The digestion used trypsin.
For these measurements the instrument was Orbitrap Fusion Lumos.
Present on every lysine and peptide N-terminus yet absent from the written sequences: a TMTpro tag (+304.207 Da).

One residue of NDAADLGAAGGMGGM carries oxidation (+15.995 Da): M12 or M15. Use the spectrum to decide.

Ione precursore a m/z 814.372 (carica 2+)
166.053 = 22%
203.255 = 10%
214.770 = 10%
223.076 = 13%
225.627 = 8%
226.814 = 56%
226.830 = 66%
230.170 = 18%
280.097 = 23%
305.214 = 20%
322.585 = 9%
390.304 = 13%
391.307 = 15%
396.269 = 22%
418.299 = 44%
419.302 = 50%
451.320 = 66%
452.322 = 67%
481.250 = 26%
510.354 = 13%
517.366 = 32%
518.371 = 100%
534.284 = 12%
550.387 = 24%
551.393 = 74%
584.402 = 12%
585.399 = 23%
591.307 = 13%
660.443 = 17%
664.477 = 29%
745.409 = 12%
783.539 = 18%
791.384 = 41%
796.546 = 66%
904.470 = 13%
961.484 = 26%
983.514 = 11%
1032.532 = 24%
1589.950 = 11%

M15 carries the modification: NDAADLGAAGGMGGM[+15.9949]. The ions y1 at 166.053, y2 at 223.076 and y3 at 280.097 fit M15 and not M12.

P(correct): 0.99
Fragment matches: y1 = 166.053, y2 = 223.076, y3 = 280.097, cleaved tag = 305.214, b2 = 534.284, b5 = 791.384, b6 = 904.470, b7 = 961.484, b8 = 1032.532